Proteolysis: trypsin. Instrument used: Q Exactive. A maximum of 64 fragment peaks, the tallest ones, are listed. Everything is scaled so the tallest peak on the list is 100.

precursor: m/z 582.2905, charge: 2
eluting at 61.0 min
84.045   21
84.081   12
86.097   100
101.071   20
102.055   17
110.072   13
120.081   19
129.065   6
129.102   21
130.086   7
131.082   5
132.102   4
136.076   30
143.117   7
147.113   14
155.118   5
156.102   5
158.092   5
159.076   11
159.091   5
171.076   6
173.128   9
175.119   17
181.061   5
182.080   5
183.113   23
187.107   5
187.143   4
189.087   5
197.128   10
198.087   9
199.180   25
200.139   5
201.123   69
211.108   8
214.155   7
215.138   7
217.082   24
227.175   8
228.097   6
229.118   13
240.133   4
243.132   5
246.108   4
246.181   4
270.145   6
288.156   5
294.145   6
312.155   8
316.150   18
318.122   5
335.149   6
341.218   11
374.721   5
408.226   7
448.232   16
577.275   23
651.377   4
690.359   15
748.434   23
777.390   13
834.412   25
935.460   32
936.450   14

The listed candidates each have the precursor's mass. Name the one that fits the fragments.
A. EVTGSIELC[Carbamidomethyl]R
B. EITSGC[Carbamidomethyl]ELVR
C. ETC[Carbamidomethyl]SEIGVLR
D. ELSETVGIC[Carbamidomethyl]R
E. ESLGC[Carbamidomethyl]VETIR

EVTGSIELC[Carbamidomethyl]R (A).

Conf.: 99%
Peaks accounted for: 84.045 = immonium E-H2O, 86.097 = immonium L/I, 102.055 = a1, 131.082 = int. TG-CO, 158.092 = y1-NH3, 159.076 = int. TG, 175.119 = y1, 201.123 = a2, 211.108 = b2-H2O, 215.138 = int. IE-CO, 228.097 = int. TGS-H2O, 229.118 = b2, 243.132 = int. IE, 246.108 = int. TGS, 312.155 = b3-H2O, 318.122 = y2-NH3, 335.149 = y2, 448.232 = y3, 577.275 = y4, 690.359 = y5, 777.390 = y6, 834.412 = y7, 935.460 = y8